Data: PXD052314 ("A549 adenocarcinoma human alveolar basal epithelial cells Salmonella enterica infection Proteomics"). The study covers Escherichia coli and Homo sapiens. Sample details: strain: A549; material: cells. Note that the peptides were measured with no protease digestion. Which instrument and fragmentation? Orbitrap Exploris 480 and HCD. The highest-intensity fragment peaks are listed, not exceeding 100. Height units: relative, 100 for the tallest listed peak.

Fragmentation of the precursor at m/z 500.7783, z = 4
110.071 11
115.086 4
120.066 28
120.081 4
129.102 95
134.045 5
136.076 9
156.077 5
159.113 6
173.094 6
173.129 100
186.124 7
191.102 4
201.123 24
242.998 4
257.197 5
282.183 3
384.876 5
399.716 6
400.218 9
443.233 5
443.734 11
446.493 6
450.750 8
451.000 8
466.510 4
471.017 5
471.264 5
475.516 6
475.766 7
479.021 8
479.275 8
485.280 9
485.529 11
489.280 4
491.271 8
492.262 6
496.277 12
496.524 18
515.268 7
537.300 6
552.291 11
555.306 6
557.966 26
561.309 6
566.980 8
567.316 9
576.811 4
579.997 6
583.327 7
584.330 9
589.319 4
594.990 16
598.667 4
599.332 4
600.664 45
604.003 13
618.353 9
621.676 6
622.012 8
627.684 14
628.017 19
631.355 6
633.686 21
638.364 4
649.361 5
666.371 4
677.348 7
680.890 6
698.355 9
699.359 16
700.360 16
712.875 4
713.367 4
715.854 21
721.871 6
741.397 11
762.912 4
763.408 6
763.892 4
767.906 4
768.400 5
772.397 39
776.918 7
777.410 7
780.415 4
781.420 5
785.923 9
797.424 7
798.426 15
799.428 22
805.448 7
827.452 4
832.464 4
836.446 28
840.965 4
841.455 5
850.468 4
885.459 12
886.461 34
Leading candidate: SLKKIYDREQTRYKAT
Estimated confidence: 0.99
Competing matches: n/a
Chemical formula: C88H146N26O27
Theoretical neutral mass: 1999.0851 Da
Backbone bonds with an ion: 12 of 15
Organism: Homo sapiens
Order taken from the database: Y6-D7, R8-E9, R12-Y13
Peak labels: 120.066 [y1] | 136.076 [Imm-Y] | 173.094 [y2-H2O] | 173.129 [a2] | 191.102 [y2] | 201.123 [b2] | 257.197 [internal KK] | 384.876 [y9+++] | 450.750 [y14++++] | 451.000 [y14++++ isotope] | 479.021 [y15++++] | 479.275 [y15++++ isotope] | 496.277 [precursor-H2O++++] | 496.524 [precursor-NH3++++] | 515.268 [y12+++] | 557.966 [y13+++] | 561.309 [b13+++] | 567.316 [b9++] | 576.811 [y9++] | 600.664 [y14+++] | 604.003 [b14+++] | 627.684 [b15+++] | 628.017 [b15+++ isotope] | 631.355 [b10++] | 638.364 [y5] | 715.854 [y11++] | 772.397 [y12++] | 836.446 [y13++] | 841.455 [b13++]